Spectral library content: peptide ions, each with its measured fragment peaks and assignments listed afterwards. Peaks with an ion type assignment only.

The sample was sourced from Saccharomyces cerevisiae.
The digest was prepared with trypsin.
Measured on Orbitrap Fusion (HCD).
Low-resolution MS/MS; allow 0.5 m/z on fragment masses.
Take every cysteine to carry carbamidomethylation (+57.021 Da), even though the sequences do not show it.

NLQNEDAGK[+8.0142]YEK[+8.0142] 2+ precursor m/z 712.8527
mz 136.11 int 7 assignment immonium Y
mz 137.06 int 16 assignment y1-H2O
mz 155.02 int 33 assignment y1
mz 200.16 int 100 assignment a2
mz 211.01 int 6 assignment b2-NH3
mz 228.12 int 22 assignment b2
mz 266.08 int 7 assignment y2-H2O
mz 284.03 int 13 assignment y2
mz 356.11 int 23 assignment b3
mz 447.19 int 28 assignment y3
mz 453.19 int 6 assignment b4-NH3
mz 470.15 int 10 assignment b4
mz 583.30 int 7 assignment y4
mz 599.32 int 23 assignment b5 or y10^2
mz 640.38 int 19 assignment y5
mz 656.02 int 15 assignment y11^2
mz 703.95 int 31 assignment precursor-H2O^2
mz 825.39 int 6 assignment b8-NH3
mz 826.36 int 12 assignment y7
mz 827.27 int 7 assignment y7 13C
mz 955.41 int 10 assignment y8
mz 956.30 int 6 assignment y8 13C
mz 978.45 int 9 assignment b9
mz 1051.39 int 5 assignment y9-H2O
mz 1052.51 int 17 assignment y9-NH3
mz 1069.49 int 51 assignment y9
mz 1070.53 int 22 assignment y9 13C
Certainty: 99%

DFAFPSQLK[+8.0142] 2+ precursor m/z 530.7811
mz 120.08 int 20 assignment immonium F
mz 155.08 int 3 assignment y1
mz 235.08 int 100 assignment a2
mz 245.09 int 2 assignment b2-H2O
mz 263.04 int 61 assignment b2
mz 268.16 int 3 assignment y2
mz 316.12 int 2 assignment b3-H2O
mz 334.10 int 33 assignment b3
mz 378.22 int 2 assignment y3-H2O
mz 379.20 int 3 assignment y3-NH3
mz 396.23 int 5 assignment y3
mz 483.29 int 5 assignment y4
mz 484.17 int 2 assignment y4 13C
mz 562.31 int 4 assignment y5-H2O
mz 580.34 int 75 assignment y5
mz 581.28 int 20 assignment y5 13C
mz 709.37 int 3 assignment y6-H2O
mz 727.37 int 27 assignment y6
mz 728.37 int 13 assignment y6 13C
mz 798.40 int 37 assignment y7
mz 799.40 int 15 assignment y7 13C
Certainty: 99%

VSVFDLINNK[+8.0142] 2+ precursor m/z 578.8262
mz 120.07 int 84 assignment immonium F
mz 137.11 int 24 assignment y1-H2O
mz 155.04 int 15 assignment y1
mz 159.02 int 96 assignment a2
mz 168.98 int 17 assignment b2-H2O
mz 187.03 int 86 assignment b2
mz 251.11 int 18 assignment y2-H2O
mz 268.12 int 66 assignment b3-H2O
mz 286.17 int 13 assignment b3
mz 366.13 int 27 assignment y3-NH3
mz 383.23 int 59 assignment y3
mz 384.12 int 11 assignment y3 13C
mz 478.24 int 14 assignment y4-H2O
mz 496.22 int 38 assignment y4
mz 529.25 int 11 assignment y9^2
mz 609.30 int 43 assignment y5
mz 724.39 int 72 assignment y6
mz 725.38 int 36 assignment y6 13C
mz 871.44 int 100 assignment y7
mz 970.53 int 40 assignment y8
mz 971.53 int 29 assignment y8 13C
mz 1057.54 int 30 assignment y9
Certainty: 99%

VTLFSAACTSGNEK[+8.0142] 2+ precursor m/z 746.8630
mz 120.10 int 33 assignment immonium F
mz 137.06 int 33 assignment y1-H2O
mz 155.01 int 15 assignment y1
mz 173.10 int 33 assignment a2
mz 183.02 int 45 assignment b2-H2O
mz 201.12 int 69 assignment b2
mz 296.15 int 100 assignment b3-H2O
mz 398.17 int 14 assignment y3
mz 455.11 int 18 assignment y4
mz 542.22 int 25 assignment y5
mz 601.21 int 16 assignment b6-H2O
mz 643.26 int 34 assignment y6
mz 737.99 int 16 assignment precursor-H2O^2
mz 803.38 int 45 assignment y7
mz 804.35 int 26 assignment y7 13C
mz 874.36 int 60 assignment y8
mz 875.42 int 42 assignment y8 13C
mz 945.39 int 45 assignment y9
mz 946.32 int 26 assignment y9 13C
mz 1032.39 int 95 assignment y10
mz 1179.46 int 22 assignment y11
mz 1180.41 int 20 assignment y11 13C
Certainty: 99%

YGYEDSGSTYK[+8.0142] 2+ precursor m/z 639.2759
mz 155.08 int 34 assignment y1
mz 193.06 int 66 assignment a2
mz 221.04 int 67 assignment b2
mz 300.14 int 17 assignment y2-H2O
mz 318.16 int 32 assignment y2
mz 356.19 int 10 assignment a3
mz 384.08 int 21 assignment b3
mz 419.30 int 24 assignment y3
mz 545.32 int 10 assignment y5-H2O
mz 563.20 int 21 assignment y5
mz 650.26 int 61 assignment y6
mz 651.26 int 15 assignment y6 13C
mz 765.29 int 98 assignment y7
mz 766.28 int 62 assignment y7 13C
mz 876.33 int 23 assignment y8-H2O
mz 894.36 int 100 assignment y8
mz 895.36 int 60 assignment y8 13C
mz 1057.38 int 37 assignment y9
mz 1114.46 int 74 assignment y10
Certainty: 99%

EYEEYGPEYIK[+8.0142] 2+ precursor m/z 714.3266
mz 136.00 int 82 assignment immonium Y
mz 155.06 int 45 assignment y1
mz 265.07 int 100 assignment a2
mz 268.20 int 35 assignment y2
mz 275.06 int 45 assignment b2-H2O
mz 293.07 int 40 assignment b2
mz 404.12 int 43 assignment b3-H2O
mz 431.18 int 25 assignment y3
mz 439.42 int 16 assignment y7^2
mz 533.07 int 24 assignment b4-H2O
mz 551.09 int 19 assignment b4
mz 560.30 int 19 assignment y4
mz 657.31 int 51 assignment y5
mz 658.25 int 17 assignment y5 13C
mz 877.40 int 73 assignment y7
mz 878.44 int 45 assignment y7 13C
mz 988.47 int 15 assignment y8-H2O
mz 1006.40 int 48 assignment y8
mz 1007.38 int 15 assignment y8 13C
mz 1135.49 int 35 assignment y9
mz 1136.38 int 21 assignment y9 13C
Certainty: 99%